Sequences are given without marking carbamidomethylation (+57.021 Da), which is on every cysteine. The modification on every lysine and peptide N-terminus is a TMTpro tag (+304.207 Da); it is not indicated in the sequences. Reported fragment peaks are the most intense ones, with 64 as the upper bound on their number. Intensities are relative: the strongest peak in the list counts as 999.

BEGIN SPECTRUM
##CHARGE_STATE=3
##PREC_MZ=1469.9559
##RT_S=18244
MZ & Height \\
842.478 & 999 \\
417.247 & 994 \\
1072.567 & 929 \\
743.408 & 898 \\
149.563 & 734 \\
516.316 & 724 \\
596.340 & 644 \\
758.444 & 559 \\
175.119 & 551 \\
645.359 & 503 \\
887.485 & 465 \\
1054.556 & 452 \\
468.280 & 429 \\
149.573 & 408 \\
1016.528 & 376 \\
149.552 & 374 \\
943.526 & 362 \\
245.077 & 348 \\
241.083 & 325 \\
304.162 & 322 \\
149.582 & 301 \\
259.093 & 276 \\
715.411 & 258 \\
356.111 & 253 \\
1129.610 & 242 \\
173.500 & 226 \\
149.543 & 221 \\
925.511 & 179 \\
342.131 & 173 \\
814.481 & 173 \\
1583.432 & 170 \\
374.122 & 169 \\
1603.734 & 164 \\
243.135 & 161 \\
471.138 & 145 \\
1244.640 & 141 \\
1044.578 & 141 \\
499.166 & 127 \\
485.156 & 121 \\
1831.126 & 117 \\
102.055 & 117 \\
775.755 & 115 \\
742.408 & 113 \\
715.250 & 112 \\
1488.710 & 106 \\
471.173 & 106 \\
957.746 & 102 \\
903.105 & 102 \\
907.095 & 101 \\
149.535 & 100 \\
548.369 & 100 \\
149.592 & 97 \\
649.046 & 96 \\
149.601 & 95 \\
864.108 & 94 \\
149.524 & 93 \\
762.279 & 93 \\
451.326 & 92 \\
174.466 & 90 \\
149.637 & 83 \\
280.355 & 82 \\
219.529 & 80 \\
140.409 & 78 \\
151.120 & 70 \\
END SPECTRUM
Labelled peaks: y1 = 175.12; y2 = 304.16; y3 = 417.25; y4 = 516.32; y5 = 645.36; y6 = 758.44; y7 = 887.49; y8 = 1016.53; y9 = 1129.61; y10 = 1244.64; y12 = 1488.71; y13 = 1603.73; b1 = 468.28; b2 = 596.34; b3 = 743.41; b4 = 842.48; b5 = 943.53; b6 = 1072.57; b5-H2O = 925.51; b6-H2O = 1054.56; a3 = 715.41; a4 = 814.48; a6 = 1044.58; internal-EE-H2O = 241.08; internal-LE = 243.14; internal-ED = 245.08; internal-EE = 259.09; internal-PED = 342.13; internal-EDE-H2O = 356.11; internal-EDE = 374.12; internal-EPED = 471.17; imm E = 102.06
Best candidate: YQFVTEPEDEEDEEDEEEEEDDEDLEELEVLER - 99%
Elemental formula: C178[13C]7H272N38[15N]2O84
Monoisotopic mass: 4406.8418 Da
Share of listed intensity explained: 72%
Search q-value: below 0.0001
Protein's organism: Mus musculus

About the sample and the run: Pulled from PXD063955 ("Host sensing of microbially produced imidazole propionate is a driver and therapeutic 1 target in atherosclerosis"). This sample is of Mus musculus origin. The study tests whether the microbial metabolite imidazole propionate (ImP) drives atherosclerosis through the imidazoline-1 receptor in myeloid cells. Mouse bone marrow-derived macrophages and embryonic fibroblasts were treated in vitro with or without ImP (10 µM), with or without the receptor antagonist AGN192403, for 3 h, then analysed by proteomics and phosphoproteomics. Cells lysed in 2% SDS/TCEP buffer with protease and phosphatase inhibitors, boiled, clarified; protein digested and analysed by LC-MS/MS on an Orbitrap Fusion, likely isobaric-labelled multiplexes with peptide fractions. Protein digestion was performed with trypsin. Spectra from Orbitrap Fusion, fragmentation method HCD.